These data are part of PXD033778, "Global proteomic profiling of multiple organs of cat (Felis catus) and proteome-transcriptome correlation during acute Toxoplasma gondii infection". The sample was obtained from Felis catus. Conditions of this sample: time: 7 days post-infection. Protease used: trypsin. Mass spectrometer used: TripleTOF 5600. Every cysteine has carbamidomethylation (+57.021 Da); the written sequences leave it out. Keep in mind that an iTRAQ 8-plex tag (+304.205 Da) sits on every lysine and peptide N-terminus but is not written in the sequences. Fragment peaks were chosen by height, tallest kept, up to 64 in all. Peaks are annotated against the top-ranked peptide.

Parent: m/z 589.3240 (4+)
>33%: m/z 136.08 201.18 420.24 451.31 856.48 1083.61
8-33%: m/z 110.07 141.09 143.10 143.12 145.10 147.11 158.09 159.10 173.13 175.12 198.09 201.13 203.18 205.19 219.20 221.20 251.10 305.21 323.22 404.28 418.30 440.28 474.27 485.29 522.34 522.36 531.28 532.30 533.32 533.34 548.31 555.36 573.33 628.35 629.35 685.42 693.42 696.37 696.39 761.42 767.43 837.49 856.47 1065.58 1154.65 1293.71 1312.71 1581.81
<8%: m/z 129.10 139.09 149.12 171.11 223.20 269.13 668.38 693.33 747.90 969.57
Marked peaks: 451.31 is y1 +K, 522.36 is y2 +A, 685.42 is y3 +Y, 418.30 is b1 +I, 555.36 is b2 +H, 856.48 is b5 +SVD, 969.57 is b6 +L, 485.29 is b6²⁺, 1083.61 is b7 +N, 1154.65 is b8 +A, 628.35 is b9²⁺ +T, 1312.71 is b10 +G, 668.38 is y3-NH3, 1065.58 is b7-H2O, 110.07 is immonium H, 136.08 is immonium Y, 305.21 is whole tag
Possible sequences:
  IHSVDLNATGLEDYAK [0.99]
Intensity explained: 38%
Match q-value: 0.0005
Organism: Felis catus
Precursor neutral mass: 2353.267 Da